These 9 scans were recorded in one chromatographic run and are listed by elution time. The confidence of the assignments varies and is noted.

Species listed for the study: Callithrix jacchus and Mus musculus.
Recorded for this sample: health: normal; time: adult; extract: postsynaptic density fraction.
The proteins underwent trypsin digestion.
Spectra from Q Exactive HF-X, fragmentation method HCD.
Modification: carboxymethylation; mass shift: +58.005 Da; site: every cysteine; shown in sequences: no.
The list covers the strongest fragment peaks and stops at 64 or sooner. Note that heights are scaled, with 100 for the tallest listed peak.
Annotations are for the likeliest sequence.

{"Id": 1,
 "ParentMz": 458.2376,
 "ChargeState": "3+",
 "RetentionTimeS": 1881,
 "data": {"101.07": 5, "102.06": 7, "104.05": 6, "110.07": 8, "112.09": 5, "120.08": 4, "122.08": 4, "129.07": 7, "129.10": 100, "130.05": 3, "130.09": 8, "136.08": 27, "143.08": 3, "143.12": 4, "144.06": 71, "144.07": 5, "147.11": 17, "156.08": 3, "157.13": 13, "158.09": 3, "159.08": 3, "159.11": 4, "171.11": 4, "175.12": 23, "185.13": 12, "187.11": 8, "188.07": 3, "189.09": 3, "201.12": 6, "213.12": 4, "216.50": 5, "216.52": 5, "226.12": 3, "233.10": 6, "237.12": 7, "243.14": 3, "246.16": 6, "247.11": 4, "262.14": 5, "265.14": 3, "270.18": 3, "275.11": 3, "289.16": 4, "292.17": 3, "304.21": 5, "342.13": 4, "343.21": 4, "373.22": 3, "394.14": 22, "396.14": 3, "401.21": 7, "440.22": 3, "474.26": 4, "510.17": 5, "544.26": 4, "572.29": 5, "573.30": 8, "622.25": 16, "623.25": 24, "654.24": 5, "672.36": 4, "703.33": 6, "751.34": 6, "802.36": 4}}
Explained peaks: none made
Assignment: no confident match

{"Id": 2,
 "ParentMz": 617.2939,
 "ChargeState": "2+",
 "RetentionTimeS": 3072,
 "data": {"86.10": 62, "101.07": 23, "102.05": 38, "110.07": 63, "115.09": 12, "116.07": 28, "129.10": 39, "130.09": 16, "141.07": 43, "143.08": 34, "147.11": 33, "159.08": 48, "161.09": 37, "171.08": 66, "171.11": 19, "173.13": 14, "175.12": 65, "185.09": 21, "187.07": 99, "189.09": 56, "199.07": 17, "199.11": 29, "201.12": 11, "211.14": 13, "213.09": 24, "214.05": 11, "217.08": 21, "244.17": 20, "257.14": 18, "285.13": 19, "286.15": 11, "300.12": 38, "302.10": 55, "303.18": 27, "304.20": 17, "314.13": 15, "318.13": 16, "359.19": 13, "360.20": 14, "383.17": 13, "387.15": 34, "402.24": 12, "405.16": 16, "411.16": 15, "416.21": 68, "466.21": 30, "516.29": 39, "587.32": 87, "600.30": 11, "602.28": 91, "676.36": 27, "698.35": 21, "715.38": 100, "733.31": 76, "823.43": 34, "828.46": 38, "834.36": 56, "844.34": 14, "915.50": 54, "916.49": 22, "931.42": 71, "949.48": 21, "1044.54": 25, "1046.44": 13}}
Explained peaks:
| m/z | ion |
|---|---|
| 147.11 | y(1) |
| 217.08 | b(2) |
| 416.21 | b(4) |
| 602.28 | b(6) |
| 733.31 | b(7) |
| 129.10 | y(1)-H2O |
| 130.09 | y(1)-NH3 |
| 199.07 | b(2)-H2O |
| 189.09 | a(2) |
| 101.07 | imm. Q |
| 102.05 | imm. E |
Assignment: TDAKEGMPEQK, 60%; or none of these, 40%
Further peaks fit a co-eluting peptide: STESLQANVQR (2+), giving y(1) 175.12, y(2) 303.18, b(3) 318.13, y(3) 402.24, b(4) 405.16, y(4) 516.29, y(5) 587.32, y(6) 715.38, y(7) 828.46, y(8) 915.50, y(9) 1044.54

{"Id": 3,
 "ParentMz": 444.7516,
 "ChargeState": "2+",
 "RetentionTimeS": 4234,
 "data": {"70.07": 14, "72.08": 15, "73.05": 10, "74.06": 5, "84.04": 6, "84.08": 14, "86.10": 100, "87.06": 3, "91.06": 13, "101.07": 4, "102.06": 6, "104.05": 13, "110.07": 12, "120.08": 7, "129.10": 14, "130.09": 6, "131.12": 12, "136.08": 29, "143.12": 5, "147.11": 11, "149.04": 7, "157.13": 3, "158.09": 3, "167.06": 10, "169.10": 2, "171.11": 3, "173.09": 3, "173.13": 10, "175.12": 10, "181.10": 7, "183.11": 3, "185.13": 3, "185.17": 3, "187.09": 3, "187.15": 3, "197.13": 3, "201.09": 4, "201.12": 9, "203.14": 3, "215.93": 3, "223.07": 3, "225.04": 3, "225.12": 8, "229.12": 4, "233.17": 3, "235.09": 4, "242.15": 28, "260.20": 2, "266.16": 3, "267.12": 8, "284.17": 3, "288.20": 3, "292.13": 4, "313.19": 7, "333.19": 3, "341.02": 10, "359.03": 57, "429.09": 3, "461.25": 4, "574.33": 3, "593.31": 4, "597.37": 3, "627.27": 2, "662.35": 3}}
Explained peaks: none made
Assignment: no peptide assigned

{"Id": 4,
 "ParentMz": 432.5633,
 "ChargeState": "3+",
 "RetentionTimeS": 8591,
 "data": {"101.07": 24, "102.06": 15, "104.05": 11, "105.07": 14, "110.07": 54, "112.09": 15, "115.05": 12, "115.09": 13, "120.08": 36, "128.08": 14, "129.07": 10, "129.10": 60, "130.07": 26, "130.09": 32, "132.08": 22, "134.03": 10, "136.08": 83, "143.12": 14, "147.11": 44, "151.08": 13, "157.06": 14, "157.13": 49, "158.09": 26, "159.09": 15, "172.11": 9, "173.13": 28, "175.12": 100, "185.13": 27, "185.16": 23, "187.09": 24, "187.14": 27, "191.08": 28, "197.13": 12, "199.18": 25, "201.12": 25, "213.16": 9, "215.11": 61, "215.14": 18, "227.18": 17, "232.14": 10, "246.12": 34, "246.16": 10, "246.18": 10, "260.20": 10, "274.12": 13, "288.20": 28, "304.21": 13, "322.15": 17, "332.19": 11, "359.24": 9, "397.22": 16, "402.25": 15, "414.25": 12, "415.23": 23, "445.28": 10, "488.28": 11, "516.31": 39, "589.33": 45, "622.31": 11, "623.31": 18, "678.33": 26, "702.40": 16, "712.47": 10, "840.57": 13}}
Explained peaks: none made
Assignment: none found

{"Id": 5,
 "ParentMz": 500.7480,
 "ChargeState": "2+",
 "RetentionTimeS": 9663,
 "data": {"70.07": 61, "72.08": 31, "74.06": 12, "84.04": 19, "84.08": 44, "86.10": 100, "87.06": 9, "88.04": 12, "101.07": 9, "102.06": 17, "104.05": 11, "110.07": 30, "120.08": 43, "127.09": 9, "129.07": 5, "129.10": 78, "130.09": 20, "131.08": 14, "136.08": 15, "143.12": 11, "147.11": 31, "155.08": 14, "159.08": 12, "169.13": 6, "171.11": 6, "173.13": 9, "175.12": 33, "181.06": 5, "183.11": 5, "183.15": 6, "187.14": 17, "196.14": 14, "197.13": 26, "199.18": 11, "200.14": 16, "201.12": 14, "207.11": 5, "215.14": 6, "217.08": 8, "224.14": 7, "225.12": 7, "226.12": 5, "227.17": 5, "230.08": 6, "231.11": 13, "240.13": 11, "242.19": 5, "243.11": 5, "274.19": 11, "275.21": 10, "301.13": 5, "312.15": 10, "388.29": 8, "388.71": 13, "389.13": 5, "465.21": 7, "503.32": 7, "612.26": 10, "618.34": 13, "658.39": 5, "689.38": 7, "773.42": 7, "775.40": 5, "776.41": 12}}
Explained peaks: none made
Assignment: unidentified

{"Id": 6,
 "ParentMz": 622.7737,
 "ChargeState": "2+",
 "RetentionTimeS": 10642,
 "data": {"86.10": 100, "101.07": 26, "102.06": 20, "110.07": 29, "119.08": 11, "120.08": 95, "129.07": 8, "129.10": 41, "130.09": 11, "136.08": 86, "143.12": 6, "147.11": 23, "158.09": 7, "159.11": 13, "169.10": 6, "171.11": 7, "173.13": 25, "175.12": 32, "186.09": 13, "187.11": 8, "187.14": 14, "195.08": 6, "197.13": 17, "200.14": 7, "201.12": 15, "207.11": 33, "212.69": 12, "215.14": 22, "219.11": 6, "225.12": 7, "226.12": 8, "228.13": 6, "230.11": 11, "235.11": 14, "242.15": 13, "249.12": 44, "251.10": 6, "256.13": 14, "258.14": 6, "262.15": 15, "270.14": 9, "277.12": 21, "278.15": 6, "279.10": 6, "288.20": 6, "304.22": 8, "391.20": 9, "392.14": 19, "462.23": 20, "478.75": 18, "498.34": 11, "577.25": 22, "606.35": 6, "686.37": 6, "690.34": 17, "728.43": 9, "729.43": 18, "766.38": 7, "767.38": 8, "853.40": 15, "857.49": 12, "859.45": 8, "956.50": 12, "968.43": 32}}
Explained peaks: none made
Assignment: unassigned

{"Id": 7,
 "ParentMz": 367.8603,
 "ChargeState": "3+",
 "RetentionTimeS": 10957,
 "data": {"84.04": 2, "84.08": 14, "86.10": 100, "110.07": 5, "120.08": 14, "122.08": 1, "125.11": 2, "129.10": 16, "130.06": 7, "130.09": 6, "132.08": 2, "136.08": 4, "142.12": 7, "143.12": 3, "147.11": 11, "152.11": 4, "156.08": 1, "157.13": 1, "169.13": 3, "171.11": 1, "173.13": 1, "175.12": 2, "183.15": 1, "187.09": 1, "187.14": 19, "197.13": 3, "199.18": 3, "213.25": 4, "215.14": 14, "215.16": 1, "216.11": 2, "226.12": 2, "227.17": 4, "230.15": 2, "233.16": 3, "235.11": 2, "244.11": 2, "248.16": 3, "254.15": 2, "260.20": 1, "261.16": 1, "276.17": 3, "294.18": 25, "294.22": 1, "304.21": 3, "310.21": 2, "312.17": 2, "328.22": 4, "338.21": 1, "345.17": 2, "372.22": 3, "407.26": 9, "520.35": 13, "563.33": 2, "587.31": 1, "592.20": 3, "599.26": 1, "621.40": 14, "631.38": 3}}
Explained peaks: none made
Assignment: unidentified

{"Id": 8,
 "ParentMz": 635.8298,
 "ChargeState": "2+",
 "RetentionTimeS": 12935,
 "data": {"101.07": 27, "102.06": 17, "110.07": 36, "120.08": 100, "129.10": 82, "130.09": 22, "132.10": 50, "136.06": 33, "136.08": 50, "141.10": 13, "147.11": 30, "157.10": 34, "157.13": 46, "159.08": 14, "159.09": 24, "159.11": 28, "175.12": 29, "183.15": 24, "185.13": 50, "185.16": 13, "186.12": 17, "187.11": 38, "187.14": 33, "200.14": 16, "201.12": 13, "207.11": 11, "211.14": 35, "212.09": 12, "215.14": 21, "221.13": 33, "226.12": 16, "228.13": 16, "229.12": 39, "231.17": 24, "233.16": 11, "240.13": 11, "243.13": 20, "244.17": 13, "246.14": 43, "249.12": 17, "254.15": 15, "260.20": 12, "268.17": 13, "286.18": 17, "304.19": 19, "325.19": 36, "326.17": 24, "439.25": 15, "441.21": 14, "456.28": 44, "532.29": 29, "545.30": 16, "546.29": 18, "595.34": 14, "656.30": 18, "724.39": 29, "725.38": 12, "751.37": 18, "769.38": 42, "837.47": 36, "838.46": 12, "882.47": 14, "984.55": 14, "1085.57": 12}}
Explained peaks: none made
Assignment: unknown

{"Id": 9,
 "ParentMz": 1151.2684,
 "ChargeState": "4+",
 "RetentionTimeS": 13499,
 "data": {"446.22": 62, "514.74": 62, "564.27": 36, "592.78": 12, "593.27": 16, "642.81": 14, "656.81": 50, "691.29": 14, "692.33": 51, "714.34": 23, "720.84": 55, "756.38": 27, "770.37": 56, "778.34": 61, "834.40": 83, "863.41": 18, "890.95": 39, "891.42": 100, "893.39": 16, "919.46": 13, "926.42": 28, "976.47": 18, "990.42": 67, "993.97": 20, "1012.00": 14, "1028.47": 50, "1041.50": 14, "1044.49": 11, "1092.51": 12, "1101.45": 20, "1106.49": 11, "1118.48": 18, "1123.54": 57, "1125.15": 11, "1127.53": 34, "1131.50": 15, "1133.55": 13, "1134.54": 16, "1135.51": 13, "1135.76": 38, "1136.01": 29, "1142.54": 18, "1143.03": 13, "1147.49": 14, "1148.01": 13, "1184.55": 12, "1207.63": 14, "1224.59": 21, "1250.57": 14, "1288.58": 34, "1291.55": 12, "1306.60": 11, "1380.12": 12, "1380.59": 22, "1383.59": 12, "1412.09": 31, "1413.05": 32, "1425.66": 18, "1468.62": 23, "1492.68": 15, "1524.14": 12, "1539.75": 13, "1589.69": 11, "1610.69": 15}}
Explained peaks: none made
Assignment: not identified